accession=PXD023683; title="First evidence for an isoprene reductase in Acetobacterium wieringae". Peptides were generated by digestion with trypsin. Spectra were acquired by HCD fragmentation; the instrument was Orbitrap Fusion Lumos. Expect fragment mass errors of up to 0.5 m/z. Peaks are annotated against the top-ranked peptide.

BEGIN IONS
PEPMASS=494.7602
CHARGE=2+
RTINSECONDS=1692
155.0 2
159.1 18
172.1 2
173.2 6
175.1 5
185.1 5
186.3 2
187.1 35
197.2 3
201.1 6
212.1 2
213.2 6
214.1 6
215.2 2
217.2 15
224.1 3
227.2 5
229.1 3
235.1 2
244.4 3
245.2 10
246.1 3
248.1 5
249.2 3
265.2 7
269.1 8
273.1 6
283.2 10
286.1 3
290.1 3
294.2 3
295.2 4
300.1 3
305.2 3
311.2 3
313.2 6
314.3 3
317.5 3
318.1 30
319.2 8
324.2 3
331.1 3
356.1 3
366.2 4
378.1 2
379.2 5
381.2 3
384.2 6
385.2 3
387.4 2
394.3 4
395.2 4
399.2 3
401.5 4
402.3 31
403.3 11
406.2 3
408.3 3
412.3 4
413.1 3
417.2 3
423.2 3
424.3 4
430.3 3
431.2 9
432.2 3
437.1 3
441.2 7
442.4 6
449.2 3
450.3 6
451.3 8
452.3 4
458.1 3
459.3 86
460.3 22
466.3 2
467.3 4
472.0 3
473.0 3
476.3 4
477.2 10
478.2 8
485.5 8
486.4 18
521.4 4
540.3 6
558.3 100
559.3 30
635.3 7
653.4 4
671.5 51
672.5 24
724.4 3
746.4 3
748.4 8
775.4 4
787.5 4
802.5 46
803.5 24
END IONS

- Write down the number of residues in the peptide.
  The peptide is 10 residues long.

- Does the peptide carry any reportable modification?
  No modification to report.

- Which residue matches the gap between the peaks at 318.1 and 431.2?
  The separation is 113.1, consistent with leucine or isoleucine (L/I) at residue mass 113.1.

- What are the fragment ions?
  * 248.1 = y2+ +TK
* 305.2 = y3+ +G
* 402.3 = y4+ +P
* 459.3 = y5+ +G
* 558.3 = y6+ +V
* 671.5 = y7+ +L
* 802.5 = y8+ +M
* 187.1 = b2+ +GE
* 318.1 = b3+ +M
* 431.2 = b4+ +L
* 384.2 = y4-H2O+
* 441.2 = y5-H2O+
* 540.3 = y6-H2O+
* 653.4 = y7-H2O+
* 300.1 = b3-H2O+
* 159.1 = a2+
* 290.1 = a3+
* 432.2 = b4+ 13C
* 460.3 = y5+ 13C
* 559.3 = y6+ 13C
* 672.5 = y7+ 13C
* 803.5 = y8+ 13C

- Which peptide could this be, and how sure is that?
  GEMLVGPGTK - 0.99

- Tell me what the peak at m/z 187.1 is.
  The signal at m/z 187.1 corresponds to b2+, namely the first 2 residues (GE), charge 1+.

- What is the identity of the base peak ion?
  m/z 558.3 is labelled y6+, which refers to the last 6 residues (VGPGTK), charge 1+.